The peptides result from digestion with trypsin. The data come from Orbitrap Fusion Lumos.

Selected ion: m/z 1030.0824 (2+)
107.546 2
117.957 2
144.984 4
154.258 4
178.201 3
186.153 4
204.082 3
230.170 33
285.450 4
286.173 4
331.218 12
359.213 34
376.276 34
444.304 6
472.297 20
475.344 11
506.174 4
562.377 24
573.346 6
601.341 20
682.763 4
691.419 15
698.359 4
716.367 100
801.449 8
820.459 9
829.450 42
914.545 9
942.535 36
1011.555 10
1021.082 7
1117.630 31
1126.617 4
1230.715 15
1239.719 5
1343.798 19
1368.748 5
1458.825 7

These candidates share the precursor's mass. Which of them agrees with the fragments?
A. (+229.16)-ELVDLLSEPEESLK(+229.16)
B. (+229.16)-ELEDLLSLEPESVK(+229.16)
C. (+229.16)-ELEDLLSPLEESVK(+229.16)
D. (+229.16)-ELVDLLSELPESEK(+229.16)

C = (+229.16)-ELEDLLSPLEESVK(+229.16). Matching the b and y ions to the spectrum gives 3 for A, 15 for B, 17 for C and 3 for D.

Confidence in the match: 99%
Fragment annotation:
ion	m/z
y1	376.276
y2	475.344
y3	562.377
y4	691.419
y5	820.459
y8	1117.630
y9	1230.715
y10	1343.798
y11	1458.825
b1	359.213
b2	472.297
b3	601.341
b4	716.367
b5	829.450
b6	942.535
b8	1126.617
b10	1368.748
b4-H2O	698.359
b7-H2O	1011.555
a1	331.218
a2	444.304
a3	573.346
a6	914.545
precursor-H2O^2	1021.082
intact tag	230.170